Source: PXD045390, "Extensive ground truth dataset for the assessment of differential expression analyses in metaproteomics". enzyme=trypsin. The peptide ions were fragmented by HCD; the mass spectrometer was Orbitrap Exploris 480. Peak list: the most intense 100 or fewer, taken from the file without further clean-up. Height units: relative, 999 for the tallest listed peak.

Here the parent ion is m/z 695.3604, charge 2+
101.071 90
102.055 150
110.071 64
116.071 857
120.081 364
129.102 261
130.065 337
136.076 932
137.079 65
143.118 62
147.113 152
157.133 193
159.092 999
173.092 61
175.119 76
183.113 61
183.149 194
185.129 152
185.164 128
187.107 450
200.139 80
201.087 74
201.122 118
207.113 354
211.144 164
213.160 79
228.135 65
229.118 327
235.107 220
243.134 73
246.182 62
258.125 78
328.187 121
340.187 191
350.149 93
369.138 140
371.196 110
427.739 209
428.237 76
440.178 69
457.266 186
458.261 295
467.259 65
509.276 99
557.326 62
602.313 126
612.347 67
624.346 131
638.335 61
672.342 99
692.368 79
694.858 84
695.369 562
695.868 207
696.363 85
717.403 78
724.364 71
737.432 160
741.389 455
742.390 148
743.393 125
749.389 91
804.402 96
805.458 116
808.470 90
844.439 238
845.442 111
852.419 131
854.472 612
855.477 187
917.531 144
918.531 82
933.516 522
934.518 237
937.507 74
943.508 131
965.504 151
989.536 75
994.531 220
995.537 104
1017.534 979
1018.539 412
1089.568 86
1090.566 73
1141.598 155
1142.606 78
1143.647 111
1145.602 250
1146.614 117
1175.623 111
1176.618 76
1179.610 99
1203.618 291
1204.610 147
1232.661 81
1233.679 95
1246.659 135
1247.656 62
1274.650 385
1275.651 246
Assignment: RATSPVEIYWAP, 99%
Molecular formula: C65H96N16O18
Precursor error: -1.9 ppm
Explained intensity: 45%
Bonds covered: 6 of 11
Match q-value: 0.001
Measured neutral mass: 1388.706 Da
Order not fixed by the main ion series: R1-V6
Explained peaks: 102.06: imm. E, 116.07: y1, 136.08: imm. Y, 137.08: imm. Y M+1, 159.09: imm. W, 187.11: y2, 371.20: b7(2+), 427.74: b8(2+), 428.24: b8(2+) M+1, 509.28: b9(2+), 602.31: b10(2+), 612.35: b6, 724.36: b7-17, 741.39: b7, 742.39: b7 M+1, 743.39: b7 M+2, 854.47: b8, 855.48: b8 M+1, 989.54: a9, 1017.53: b9, 1018.54: b9 M+1, 1175.62: a10, 1176.62: a10 M+1, 1203.62: b10, 1246.66: a11, 1247.66: a11 M+1, 1274.65: b11, 1275.65: b11 M+1
Looks chimeric with: ALLEQHLQPLEV (2+), giving 185.13: b2, 457.27: y4, 692.37: b6, 805.46: b7, 933.52: b8, 1143.65: b10